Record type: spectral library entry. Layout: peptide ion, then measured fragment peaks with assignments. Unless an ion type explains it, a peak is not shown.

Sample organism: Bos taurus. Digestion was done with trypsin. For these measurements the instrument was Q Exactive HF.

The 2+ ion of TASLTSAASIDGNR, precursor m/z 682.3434
peak 145.097 330 a2
peak 173.092 521 b2
peak 173.128 219 int. SL-CO
peak 175.118 206 y1
peak 201.122 121 int. SL
peak 242.113 550 b3-H2O
peak 260.124 426 b3
peak 289.163 88 y2
peak 346.182 684 y3
peak 355.198 280 b4-H2O
peak 461.208 353 y4
peak 574.292 133 y5
peak 614.315 99 b7-H2O
peak 661.322 677 y6
peak 732.358 896 y7
peak 803.397 501 y8
peak 890.427 841 y9
peak 973.460 127 y10-H2O
peak 991.480 999 y10
peak 1104.556 96 y11
peak 1191.594 255 y12
Reliability: 99%

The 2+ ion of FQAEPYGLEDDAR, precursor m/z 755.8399
peak 120.081 999 imm(F)
peak 175.118 321 y1
peak 246.155 244 y2
peak 248.138 82 a2
peak 259.107 202 b2-NH3
peak 276.133 777 b2
peak 347.171 484 b3
peak 361.183 83 y3
peak 476.211 110 b4
peak 518.237 93 y9++
peak 775.360 135 y7
peak 938.414 72 y8
peak 1035.468 977 b9
peak 1164.512 109 y10
peak 1235.547 368 y11
Reliability: 90%

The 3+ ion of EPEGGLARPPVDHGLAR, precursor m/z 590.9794
peak 175.119 143 y1
peak 187.071 99 int. EG
peak 209.092 534 b2-H2O
peak 244.092 104 int. EGG
peak 338.136 203 b3-H2O
peak 395.156 109 b4-H2O
peak 416.262 234 y4
peak 452.177 271 b5-H2O
peak 481.264 221 y9++
peak 547.965 128 y16+++
peak 553.320 651 y5
peak 559.314 181 y10++
peak 584.974 295 precursor-H2O+++
peak 585.311 363 precursor-H2O+++ 13C
peak 594.832 688 y11++
peak 651.374 354 y12++
peak 679.887 443 y13++
peak 708.396 999 y14++
peak 763.910 281 y15-H2O++
peak 772.917 728 y15++
peak 792.395 145 b8-H2O
peak 961.521 147 y9
Reliability: 99%

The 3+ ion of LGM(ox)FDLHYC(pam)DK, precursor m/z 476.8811
peak 110.072 493 imm(H)
peak 120.081 872 imm(F)
peak 129.102 999 y1-H2O
peak 130.086 467 y1-NH3
peak 136.076 859 imm(Y)
peak 147.113 726 y1
peak 171.113 384 b2
peak 318.145 236 b3
peak 425.204 199 y6++
peak 436.187 227 y3
peak 556.247 351 y8++
peak 599.249 505 y4
peak 626.279 432 y10-CH4SO++
peak 658.273 308 y10++
peak 736.315 530 y5
peak 849.388 237 y6
peak 964.423 200 y7
peak 1111.483 219 y8
Reliability: 99%